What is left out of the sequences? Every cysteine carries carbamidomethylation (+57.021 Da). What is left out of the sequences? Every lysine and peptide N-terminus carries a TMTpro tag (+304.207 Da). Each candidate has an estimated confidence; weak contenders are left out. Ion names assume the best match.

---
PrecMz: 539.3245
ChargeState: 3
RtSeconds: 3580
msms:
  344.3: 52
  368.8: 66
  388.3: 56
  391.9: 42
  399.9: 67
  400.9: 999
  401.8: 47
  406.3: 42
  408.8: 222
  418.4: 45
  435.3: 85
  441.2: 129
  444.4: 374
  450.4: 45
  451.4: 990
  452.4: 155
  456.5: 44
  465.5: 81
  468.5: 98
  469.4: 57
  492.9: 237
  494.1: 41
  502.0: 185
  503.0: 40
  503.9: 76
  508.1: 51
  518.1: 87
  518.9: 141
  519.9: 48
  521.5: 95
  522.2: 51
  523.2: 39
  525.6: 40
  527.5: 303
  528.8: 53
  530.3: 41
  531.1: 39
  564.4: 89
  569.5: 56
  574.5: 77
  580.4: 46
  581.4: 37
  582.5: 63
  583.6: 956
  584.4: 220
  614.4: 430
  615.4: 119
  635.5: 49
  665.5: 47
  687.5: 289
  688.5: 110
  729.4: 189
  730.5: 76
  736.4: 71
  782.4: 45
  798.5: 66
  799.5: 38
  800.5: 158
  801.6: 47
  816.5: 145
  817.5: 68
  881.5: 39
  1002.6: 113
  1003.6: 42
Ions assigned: 344.3 -> b(4)²⁺, 400.9 -> b(5)²⁺, 406.3 -> b(1), 408.8 -> y(4)²⁺, 435.3 -> b(6)-H2O²⁺, 444.4 -> b(6)²⁺, 451.4 -> y(1), 452.4 -> y(1) iso1, 465.5 -> y(5)²⁺, 492.9 -> b(7)-H2O²⁺, 502.0 -> b(7)²⁺, 583.6 -> b(8)²⁺, 614.4 -> y(2), 615.4 -> y(2) iso1, 687.5 -> b(4), 688.5 -> b(4) iso1, 729.4 -> y(3), 730.5 -> y(3) iso1, 800.5 -> b(5), 801.6 -> b(5) iso1, 816.5 -> y(4), 817.5 -> y(4) iso1, 1002.6 -> b(7), 1003.6 -> b(7) iso1
Leading candidate: TPALISDYK [near certain]
Formula: C62[13C]14H124N12[15N]4O21
Precursor mass error: +2.4 ppm
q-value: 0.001
Source protein: DNA topoisomerase 2-beta (TOP2B, Q02880)
Organism: Homo sapiens
Observed mass: 1614.952 Da
Order not shown by the fragments: P2-L4

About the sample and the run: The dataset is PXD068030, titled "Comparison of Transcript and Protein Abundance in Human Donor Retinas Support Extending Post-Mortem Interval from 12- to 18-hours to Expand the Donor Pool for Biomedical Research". The analysed material came from Homo sapiens. Sample conditions: material: retina (macular punch inferior to fovea); mixed in multiplex: post-mortem interval 12 h and 18 h, 7 donors; fraction: high pH fraction 30% acetonitrile. Proteins were proteolysed with trypsin. Acquired on Orbitrap Eclipse with CID. Fragments were measured at unit resolution, so match them within 0.5 m/z.